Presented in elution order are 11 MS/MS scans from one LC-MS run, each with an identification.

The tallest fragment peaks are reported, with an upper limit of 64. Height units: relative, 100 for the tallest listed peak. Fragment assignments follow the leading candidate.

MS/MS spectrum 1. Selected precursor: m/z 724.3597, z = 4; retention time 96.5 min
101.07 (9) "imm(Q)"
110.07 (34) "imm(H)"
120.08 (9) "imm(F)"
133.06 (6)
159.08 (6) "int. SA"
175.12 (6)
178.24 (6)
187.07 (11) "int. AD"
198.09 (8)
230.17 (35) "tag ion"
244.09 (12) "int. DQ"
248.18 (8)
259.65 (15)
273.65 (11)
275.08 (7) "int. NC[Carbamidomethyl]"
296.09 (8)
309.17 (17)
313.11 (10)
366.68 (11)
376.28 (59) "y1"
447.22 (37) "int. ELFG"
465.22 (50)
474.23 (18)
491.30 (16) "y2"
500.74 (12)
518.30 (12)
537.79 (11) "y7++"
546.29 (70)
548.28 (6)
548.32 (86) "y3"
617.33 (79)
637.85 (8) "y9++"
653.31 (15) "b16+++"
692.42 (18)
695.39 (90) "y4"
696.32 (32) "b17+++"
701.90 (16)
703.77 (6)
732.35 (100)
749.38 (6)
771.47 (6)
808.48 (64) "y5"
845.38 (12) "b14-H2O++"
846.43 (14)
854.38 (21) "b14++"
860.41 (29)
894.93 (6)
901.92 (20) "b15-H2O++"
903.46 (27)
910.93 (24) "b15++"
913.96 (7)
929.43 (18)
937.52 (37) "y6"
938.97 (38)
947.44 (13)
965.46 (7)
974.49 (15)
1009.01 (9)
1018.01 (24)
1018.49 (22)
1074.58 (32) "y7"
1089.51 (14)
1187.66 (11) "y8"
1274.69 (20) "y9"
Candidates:
* GC[Carbamidomethyl]VADQSAANC[Carbamidomethyl]EK[TMT6plex]SLHELFGDK[TMT6plex], fairly high
Elemental formula: C116[13C]8H198N32[15N]2O41S2; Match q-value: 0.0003; Order not shown by the fragments: G1-K13

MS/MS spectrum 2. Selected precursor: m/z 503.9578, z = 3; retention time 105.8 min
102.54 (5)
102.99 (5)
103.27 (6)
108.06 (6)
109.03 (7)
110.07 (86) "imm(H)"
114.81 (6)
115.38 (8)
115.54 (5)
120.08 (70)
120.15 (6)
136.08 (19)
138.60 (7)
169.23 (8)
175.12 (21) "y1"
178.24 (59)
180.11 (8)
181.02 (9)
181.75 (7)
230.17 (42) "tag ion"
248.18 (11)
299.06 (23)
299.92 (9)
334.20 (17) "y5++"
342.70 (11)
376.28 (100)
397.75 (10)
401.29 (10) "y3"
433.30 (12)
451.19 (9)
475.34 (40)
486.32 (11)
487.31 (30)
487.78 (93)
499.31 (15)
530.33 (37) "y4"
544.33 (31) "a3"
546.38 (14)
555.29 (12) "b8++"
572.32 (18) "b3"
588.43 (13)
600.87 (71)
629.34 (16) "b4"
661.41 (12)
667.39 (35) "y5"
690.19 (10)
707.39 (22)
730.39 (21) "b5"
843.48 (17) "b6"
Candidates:
* [TMT6plex]-NLN[Deamidated]GTLHELLR, fairly high
* [TMT6plex]-N[Deamidated]LNGTLHELLR, very low
Elemental formula: C63[13C]4H113N18[15N]O20; Order not shown by the fragments: N1-N3

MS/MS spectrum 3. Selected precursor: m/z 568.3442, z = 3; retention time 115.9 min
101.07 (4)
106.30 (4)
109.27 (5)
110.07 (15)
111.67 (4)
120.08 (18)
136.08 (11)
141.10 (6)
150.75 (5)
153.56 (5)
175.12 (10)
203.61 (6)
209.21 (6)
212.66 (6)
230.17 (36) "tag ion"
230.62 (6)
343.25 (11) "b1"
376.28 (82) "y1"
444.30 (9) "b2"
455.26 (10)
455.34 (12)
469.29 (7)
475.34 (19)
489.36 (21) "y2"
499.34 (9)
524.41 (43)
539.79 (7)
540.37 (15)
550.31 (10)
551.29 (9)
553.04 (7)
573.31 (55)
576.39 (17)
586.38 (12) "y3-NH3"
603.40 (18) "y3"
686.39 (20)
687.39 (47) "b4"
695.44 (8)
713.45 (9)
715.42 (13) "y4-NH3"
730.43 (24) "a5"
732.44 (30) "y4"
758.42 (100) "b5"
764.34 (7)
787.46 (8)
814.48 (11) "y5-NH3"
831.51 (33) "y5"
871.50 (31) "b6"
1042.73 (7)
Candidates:
* [TMT6plex]-ITENAIVENLK[TMT6plex] at M+1, high
Elemental formula: C70[13C]8H134N16[15N]2O23; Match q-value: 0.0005; Order not shown by the fragments: E3-N4

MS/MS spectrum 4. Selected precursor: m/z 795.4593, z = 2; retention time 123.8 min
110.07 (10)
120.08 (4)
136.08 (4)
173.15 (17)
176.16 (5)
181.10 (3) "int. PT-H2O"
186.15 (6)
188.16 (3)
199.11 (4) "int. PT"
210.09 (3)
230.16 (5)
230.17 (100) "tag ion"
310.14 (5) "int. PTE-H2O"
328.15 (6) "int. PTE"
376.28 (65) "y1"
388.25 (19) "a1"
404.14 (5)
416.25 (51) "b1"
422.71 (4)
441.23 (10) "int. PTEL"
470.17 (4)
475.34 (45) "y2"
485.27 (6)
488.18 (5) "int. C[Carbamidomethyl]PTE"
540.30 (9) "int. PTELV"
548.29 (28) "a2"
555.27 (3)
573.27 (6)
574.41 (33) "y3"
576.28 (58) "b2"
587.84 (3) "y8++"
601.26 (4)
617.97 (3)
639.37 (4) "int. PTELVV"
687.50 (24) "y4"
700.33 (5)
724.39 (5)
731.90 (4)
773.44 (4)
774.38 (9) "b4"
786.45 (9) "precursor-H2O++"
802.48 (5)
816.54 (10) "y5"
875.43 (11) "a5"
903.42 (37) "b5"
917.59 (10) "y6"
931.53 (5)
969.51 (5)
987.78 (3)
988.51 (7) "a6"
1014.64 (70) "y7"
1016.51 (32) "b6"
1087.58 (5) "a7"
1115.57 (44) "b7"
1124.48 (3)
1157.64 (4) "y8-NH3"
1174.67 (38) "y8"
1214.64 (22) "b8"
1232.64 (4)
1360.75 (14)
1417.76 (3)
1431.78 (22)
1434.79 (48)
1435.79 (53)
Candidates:
* [TMT6plex]-WC[Carbamidomethyl]PTELVVK[TMT6plex], high
Elemental formula: C68[13C]8H122N14[15N]2O18S; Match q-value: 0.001; Order not shown by the fragments: none

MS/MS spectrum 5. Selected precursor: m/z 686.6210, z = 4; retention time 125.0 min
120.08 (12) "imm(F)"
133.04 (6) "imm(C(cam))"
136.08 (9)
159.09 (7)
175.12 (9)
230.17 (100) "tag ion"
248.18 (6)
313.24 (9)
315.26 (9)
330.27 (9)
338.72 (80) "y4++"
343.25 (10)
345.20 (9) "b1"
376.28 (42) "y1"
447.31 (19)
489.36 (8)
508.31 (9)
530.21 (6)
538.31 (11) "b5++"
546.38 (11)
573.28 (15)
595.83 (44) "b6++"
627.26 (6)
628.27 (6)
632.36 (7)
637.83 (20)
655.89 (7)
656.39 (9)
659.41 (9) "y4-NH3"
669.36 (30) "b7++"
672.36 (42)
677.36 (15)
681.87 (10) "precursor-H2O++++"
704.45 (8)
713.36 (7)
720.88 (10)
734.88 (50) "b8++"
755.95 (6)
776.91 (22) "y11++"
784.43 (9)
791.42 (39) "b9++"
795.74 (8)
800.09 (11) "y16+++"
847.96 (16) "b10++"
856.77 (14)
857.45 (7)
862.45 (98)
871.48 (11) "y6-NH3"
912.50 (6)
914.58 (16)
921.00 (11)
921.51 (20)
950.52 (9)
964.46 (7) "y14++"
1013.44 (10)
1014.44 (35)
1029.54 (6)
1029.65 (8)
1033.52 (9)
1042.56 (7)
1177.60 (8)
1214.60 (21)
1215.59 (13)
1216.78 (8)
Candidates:
* [TMT6plex]-DLK[TMT6plex]MEDFMLLC[Carbamidomethyl]PDGSRK[TMT6plex] at M+1, high
Elemental formula: C111[13C]12H203N26[15N]3O34S3; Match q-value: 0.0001; Order not shown by the fragments: L2-K3, M4-E5, C11-D13, G14-R16

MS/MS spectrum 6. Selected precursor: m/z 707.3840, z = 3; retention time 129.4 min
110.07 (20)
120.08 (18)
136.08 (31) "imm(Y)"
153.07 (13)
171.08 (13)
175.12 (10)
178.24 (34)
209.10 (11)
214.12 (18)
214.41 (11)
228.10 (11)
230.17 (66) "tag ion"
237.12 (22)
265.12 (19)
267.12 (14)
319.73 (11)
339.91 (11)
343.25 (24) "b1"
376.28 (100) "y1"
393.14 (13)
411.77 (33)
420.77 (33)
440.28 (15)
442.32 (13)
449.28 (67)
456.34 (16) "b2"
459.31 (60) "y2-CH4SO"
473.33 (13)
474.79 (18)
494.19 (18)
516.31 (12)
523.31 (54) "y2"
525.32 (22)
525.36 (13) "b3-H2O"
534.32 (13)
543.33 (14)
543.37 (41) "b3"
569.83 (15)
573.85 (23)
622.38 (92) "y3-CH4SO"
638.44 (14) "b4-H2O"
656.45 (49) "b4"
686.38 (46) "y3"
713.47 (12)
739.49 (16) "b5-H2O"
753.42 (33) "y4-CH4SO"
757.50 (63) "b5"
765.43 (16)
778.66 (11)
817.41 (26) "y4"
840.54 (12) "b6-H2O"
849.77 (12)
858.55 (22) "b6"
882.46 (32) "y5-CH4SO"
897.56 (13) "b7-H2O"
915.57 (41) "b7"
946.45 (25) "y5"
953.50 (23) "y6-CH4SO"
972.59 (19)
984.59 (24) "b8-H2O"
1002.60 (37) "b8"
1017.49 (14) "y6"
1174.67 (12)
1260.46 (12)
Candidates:
* [TMT6plex]-LLSLTTGSTAEMYM[Oxidation]K[TMT6plex], high
Elemental formula: C87[13C]8H160N18[15N]2O29S2; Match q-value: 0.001; Order not shown by the fragments: none

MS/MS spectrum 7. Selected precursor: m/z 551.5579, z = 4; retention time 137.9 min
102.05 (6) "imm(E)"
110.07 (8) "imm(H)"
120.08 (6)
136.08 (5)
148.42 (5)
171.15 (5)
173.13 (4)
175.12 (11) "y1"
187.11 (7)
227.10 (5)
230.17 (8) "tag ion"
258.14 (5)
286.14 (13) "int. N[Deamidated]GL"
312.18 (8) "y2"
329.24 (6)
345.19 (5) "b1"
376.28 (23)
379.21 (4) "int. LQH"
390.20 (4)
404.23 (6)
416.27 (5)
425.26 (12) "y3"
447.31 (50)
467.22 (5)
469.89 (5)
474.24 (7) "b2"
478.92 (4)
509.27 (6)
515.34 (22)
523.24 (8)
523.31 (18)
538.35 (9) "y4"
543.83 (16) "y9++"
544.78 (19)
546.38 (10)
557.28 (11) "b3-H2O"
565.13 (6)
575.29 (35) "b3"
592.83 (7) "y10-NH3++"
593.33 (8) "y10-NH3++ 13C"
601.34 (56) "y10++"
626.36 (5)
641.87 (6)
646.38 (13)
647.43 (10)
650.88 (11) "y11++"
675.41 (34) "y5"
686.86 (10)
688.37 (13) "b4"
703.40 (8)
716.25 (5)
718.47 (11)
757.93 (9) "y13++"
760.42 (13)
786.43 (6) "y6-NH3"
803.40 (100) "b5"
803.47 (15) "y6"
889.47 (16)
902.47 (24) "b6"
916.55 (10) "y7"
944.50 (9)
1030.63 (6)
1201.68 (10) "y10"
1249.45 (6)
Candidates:
* [TMT6plex]-DETLDVVN[Deamidated]GLLQHILHR at M+1, fairly high
Elemental formula: C94[13C]4H161N26[15N]O30; Order not shown by the fragments: G9-L10

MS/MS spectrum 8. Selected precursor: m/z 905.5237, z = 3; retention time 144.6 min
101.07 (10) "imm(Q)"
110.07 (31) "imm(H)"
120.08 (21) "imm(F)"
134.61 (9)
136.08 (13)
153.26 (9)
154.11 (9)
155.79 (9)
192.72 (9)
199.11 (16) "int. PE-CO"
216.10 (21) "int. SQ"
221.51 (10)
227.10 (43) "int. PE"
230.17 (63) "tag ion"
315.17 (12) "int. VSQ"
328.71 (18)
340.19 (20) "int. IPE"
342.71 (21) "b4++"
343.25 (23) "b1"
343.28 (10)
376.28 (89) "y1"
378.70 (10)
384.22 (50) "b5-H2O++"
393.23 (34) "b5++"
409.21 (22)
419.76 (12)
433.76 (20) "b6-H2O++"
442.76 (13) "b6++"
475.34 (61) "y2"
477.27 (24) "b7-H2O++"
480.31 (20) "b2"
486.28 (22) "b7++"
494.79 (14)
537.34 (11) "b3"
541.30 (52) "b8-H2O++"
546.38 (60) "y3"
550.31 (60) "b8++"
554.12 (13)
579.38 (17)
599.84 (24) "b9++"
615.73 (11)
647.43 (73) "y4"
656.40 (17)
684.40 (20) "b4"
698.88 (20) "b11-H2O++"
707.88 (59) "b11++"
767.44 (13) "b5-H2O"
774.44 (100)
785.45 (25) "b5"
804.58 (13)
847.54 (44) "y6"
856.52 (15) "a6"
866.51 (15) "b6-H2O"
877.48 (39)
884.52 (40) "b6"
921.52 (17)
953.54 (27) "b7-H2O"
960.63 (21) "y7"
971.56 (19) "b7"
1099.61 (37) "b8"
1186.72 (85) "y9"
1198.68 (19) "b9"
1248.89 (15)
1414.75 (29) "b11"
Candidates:
* [TMT6plex]-IHGFTVSQVTDIPELSLTAVK[TMT6plex] at M+1, high
Elemental formula: C118[13C]8H207N27[15N]2O36; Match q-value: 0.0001; Order not shown by the fragments: T10-D11, P13-E14, S16-L17

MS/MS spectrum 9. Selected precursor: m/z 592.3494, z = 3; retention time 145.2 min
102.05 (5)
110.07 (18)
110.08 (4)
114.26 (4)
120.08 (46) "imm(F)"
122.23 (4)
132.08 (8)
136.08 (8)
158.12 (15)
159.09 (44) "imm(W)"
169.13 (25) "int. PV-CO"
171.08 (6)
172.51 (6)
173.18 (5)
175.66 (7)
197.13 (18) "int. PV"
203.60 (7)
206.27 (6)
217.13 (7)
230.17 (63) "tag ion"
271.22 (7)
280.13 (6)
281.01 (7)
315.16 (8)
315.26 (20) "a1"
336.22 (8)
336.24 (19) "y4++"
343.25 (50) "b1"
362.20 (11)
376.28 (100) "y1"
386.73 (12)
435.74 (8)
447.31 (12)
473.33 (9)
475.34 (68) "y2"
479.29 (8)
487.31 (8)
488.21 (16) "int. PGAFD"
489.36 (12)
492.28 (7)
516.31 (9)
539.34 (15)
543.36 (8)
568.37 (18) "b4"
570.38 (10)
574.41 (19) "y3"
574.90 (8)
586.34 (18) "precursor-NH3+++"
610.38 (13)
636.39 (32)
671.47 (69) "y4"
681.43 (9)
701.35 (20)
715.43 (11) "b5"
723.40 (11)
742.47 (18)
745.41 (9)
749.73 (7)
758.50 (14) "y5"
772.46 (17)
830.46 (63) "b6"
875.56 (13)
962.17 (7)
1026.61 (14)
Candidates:
* [TMT6plex]-IPGAFDWSPVVK[TMT6plex] at M+1, high
Elemental formula: C80[13C]8H134N16[15N]2O20; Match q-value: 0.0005; Order not shown by the fragments: P2-A4

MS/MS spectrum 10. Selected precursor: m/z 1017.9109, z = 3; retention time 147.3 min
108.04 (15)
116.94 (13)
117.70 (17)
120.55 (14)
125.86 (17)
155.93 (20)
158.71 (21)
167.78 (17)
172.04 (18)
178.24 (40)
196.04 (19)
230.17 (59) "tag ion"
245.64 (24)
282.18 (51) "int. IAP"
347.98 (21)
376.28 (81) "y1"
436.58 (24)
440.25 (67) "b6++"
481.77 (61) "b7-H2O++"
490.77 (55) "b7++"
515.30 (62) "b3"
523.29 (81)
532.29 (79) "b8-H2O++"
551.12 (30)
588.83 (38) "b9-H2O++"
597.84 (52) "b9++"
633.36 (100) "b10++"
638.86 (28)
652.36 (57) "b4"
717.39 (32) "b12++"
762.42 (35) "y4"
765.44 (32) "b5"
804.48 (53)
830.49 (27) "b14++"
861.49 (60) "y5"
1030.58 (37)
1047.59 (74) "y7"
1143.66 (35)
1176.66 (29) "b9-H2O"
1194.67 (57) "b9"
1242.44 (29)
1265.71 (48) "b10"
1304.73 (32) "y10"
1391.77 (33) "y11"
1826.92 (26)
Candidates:
* [TMT6plex]-AVDHINTTIAPALISSGLSVVEQEK[TMT6plex] at M+1, high
Elemental formula: C129[13C]8H230N32[15N]2O43; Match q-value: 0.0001; Order not shown by the fragments: A1-D3, T8-I9, P11-A12, S16-L18, S19-V20, E22-E24

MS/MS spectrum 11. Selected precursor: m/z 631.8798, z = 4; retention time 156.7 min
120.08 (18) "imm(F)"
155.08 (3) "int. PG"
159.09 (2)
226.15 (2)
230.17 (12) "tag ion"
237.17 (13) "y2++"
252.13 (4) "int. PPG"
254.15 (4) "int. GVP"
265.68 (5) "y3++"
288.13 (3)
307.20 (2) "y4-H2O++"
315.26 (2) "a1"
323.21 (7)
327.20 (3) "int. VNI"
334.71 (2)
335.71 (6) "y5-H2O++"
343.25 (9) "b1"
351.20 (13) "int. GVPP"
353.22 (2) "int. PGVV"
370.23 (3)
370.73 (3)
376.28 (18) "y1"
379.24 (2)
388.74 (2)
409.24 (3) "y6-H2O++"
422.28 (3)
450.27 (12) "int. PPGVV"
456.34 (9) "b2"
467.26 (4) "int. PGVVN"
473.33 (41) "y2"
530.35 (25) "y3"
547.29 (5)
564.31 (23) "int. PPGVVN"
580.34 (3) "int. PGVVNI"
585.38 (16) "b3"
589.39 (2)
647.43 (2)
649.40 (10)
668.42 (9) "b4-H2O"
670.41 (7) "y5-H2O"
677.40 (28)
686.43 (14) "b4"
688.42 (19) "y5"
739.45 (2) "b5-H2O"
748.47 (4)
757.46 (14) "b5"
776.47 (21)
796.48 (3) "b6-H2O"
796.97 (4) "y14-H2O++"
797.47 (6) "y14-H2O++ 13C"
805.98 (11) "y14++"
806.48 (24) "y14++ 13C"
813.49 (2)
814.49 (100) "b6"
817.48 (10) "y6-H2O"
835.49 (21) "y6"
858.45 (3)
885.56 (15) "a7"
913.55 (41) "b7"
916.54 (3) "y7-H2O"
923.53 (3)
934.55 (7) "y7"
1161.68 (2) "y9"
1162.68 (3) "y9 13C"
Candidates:
* [TMT6plex]-LLETAGVPPGVVNIVFGTGPK[TMT6plex] at M+1, high
Elemental formula: C112[13C]8H197N25[15N]2O31; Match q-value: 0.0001; Order not shown by the fragments: P8-V12, N13-I14, G17-T18

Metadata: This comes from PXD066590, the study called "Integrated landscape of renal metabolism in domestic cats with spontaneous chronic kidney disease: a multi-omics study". Sample origin: Felis catus. Conditions of this sample: material: kidney medulla. Protease: trypsin. The peptides were measured on Orbitrap Fusion Lumos.